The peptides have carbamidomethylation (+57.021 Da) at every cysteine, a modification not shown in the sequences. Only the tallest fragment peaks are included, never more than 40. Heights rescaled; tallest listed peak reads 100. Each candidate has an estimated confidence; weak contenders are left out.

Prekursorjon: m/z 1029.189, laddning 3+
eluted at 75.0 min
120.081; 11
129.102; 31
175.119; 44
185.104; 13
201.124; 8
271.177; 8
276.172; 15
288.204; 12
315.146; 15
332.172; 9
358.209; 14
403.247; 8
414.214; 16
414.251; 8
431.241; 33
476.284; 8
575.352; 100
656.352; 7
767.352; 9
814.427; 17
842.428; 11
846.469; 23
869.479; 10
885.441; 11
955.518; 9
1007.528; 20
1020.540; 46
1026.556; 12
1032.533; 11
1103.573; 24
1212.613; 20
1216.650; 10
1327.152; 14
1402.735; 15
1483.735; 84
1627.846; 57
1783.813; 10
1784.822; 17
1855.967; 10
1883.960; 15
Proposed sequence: (carb)-RSECKRSHKFVPGAWLAGEGVDVTSLR
How sure: 90%
Alternative assignments: none
Modifications: carbamylation on the N-terminus
Monoisotopic mass: 3084.5676 Da
Share of listed intensity explained: 53%
Bonds covered: 11 of 26
Source protein: Perforin-1 (PRF1, P14222)
Position in protein: 28-54
Fragment ions:
  175.119 y1
  288.204 y2
  476.284 y4
  575.352 y5
  846.469 y8
  1032.533 y10
  1103.573 y11
  1216.650 y12
  1402.735 y13
  1627.846 y16
  814.427 y16++
  1212.613 b9
  842.428 b14++
  271.177 y2-NH3
  358.209 y3-NH3
  1855.967 y18-H2O
  201.124 int(VT)
  276.172 int(KF)
  315.146 int(GAW)
  120.081 immonium F

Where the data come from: Source organism: Homo sapiens. Conditions of this sample: clinical group: histologically normal; time: adult; material: natural killer cells; extract: basic reversed-phase peptide fractionation; method: basic reversed-phase fractionation, LTQ Orbitrap Elite; fraction: 28. Fragmentation technique: HCD.